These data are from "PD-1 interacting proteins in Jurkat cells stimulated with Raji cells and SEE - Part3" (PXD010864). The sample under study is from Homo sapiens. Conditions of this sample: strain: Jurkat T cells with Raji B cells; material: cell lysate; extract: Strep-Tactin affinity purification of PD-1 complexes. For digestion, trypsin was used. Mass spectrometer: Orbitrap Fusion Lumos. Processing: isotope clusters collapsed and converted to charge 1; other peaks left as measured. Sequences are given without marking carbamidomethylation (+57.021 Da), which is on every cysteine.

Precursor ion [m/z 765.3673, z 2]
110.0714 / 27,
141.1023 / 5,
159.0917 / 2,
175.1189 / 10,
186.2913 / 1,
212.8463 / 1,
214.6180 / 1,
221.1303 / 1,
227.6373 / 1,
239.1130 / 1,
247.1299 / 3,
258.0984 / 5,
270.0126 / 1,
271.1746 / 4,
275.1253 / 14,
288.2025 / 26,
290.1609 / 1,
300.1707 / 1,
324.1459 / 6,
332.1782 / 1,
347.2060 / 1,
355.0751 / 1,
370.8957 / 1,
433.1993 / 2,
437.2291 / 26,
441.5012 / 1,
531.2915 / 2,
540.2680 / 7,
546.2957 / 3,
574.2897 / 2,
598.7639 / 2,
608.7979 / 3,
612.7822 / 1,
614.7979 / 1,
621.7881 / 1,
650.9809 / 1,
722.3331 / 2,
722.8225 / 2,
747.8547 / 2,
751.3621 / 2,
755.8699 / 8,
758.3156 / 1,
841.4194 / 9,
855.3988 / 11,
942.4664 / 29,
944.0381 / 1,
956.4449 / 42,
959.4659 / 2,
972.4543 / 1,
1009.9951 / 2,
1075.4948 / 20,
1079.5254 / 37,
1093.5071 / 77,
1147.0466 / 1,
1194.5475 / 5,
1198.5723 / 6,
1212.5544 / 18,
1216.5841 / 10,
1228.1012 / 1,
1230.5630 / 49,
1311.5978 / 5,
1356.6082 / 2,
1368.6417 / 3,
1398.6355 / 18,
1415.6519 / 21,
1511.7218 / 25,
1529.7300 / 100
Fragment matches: y1 +R at 175.12 | y2 +L at 288.20 | y4 +NE at 531.29 | y6 +FY at 841.42 | y7 +S[Formyl] at 956.44 | y8 +H at 1093.51 | y9 +H at 1230.56 | b2 +IW at 300.17 | b3 +H at 437.23 | b4 +H at 574.29 | y2-NH3 at 271.17 | y8-H2O at 1075.49 | y9-H2O at 1212.55 | y10-H2O at 1398.64 | a4 at 546.30 | prec at 1529.73 | HH-CO internal at 247.13 | HH internal at 275.13 | WH internal at 324.15 | H immonium at 110.07 | W immonium at 159.09
Candidates:
1. IWHHS[Formyl]FYNELR, probability 0.90
PTMs: formylation on S5
Molecular formula: C72H96N20O18
Calculated monoisotopic mass: 1528.7211 Da
Matched intensity: 67%
Bond coverage: 7 of 10
Residues whose order the peaks leave open: I1-W2, F6-Y7, N8-E9